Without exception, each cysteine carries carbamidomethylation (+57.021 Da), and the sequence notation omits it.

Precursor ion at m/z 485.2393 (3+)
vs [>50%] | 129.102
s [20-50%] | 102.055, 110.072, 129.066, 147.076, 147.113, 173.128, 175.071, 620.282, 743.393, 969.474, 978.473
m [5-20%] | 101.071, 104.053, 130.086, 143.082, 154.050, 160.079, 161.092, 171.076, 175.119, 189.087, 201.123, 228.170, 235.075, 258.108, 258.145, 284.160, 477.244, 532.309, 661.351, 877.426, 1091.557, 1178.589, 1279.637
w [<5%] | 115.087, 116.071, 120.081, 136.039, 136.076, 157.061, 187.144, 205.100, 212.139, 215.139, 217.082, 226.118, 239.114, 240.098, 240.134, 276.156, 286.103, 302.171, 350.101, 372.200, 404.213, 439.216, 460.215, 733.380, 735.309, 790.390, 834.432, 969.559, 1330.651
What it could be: {"SSTSLTSEEKQEK": 0.99}
Mods: none
Error: +1.2 ppm
Share of listed intensity explained: 50%
Bond coverage: 11 of 12
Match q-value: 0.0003
Precursor neutral mass: 1452.696 Da
Order not fixed by the main ion series: none
Labelled peaks: imm(Q) = 101.071 | imm(E) = 102.055 | y1-H2O = 129.102 | y1-NH3 = 130.086 | a2 = 147.076 | y1 = 147.113 | b2-H2O = 157.061 | b2 = 175.071 | b3-H2O = 258.108 | y2-H2O = 258.145 | y2 = 276.156 | int. TSL-H2O = 284.160 | int. TSL = 302.171 | y3 = 404.213 | y7 2+ = 439.216 | y4 = 532.309 | y5 = 661.351 | y6 = 790.390 | y7 = 877.426 | y8 = 978.473 | y9 = 1091.557 | y10 = 1178.589 | y11 = 1279.637

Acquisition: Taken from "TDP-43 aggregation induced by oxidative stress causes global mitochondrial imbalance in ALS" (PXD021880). The sample derives from Mus musculus. For digestion, trypsin was used. Spectra were acquired on Q Exactive HF. These are deconvoluted peaks, so an ion of higher charge, the precursor included, can appear at its 1+ m/z.